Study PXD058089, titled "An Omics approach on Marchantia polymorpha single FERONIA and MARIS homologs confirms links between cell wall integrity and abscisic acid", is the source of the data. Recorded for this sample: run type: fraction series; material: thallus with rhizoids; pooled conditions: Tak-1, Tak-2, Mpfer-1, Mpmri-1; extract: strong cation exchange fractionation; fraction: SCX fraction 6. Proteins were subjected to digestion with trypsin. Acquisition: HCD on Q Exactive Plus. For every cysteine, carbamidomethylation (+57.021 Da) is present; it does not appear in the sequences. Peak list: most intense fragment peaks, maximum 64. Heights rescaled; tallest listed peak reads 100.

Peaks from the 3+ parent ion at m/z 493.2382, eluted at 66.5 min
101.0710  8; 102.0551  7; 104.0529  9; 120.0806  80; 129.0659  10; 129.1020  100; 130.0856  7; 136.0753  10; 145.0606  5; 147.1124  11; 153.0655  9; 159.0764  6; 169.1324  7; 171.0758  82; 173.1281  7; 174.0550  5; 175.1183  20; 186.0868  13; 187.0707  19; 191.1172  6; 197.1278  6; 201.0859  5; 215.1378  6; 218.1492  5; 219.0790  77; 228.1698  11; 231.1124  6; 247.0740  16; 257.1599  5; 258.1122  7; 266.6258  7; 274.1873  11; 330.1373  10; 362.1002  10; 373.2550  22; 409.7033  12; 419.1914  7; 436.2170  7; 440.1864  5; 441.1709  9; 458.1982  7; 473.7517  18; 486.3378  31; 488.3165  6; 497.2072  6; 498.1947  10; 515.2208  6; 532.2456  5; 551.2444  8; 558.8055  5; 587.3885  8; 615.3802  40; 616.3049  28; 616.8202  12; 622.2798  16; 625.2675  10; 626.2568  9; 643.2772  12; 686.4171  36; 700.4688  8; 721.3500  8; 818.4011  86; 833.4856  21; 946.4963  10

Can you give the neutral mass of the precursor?
By the relation M = (m/z − 1.00728) × 3, M is 1476.693 Da.

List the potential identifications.
DMDAVKPVADW[+31.9898]AK
Posterior probability: 0.90
Also possible: none

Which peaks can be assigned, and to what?
104.0529,M immonium
129.1020,y1-H2O
130.0856,y1-NH3
147.1124,y1
218.1492,y2
219.0790,a2
247.0740,b2
362.1002,b3
409.7033,y7^2
419.1914,y3-NH3
436.2170,y3
473.7517,y8^2
551.2444,y4
558.8055,y10^2
622.2798,y5
643.2772,b6-NH3
721.3500,y6
818.4011,y7
946.4963,y8

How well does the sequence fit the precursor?
The error is +0.6 ppm relative to the theoretical m/z of 493.2379.

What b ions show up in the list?
b2 and b3.

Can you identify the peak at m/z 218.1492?
It is y2 at m/z 218.1492: the last 2 residues (AK), charge 1+.